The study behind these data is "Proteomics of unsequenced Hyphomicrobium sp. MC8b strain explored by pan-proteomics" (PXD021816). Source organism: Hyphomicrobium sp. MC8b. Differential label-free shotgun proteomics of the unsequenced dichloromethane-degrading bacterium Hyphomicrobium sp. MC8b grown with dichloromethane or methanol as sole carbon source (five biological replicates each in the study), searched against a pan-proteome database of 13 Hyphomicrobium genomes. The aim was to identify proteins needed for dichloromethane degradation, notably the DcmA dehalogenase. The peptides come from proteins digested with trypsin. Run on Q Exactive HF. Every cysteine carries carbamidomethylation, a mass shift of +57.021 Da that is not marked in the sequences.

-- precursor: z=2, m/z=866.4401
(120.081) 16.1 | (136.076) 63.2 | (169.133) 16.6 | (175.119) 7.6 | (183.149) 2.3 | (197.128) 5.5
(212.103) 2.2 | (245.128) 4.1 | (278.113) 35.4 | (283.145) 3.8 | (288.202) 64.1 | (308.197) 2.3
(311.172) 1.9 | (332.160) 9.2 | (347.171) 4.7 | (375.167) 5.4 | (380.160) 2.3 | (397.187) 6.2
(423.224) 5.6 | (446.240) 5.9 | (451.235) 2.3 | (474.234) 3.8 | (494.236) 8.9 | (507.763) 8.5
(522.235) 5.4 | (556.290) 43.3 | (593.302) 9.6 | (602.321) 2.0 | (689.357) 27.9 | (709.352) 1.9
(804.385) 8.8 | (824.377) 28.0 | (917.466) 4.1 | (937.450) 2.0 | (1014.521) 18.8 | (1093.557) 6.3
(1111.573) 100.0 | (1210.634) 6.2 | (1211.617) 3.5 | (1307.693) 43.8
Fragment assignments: 120.081 [imm(F)] | 136.076 [imm(Y)] | 169.133 [int(PV-CO)] | 175.119 [y1] | 197.128 [int(PV)] | 245.128 [int(FP)] | 278.113 [b3] | 288.202 [y2] | 308.197 [int(PPI)] | 423.224 [int(PPID)] | 494.236 [a5] | 507.763 [y9^2] | 522.235 [b5] | 556.290 [y10^2] | 602.321 [y5] | 689.357 [y6] | 804.385 [y7] | 917.466 [y8] | 1014.521 [y9] | 1093.557 [y10-H2O] | 1111.573 [y10] | 1210.634 [y11] | 1307.693 [y12]
Proposed peptides:
- GGYFPVPPIDSAQDIR, confident
Chemical formula: C79H118N20O24 | Calculated monoisotopic mass: 1730.8628 Da | Precursor mass error: +1.7 ppm | Matched intensity: 84% | Backbone bonds with an ion: 11 of 15 | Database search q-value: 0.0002 | Protein: Glutamine synthetase (SAMN04488557_1075, A0A1I7N2D0)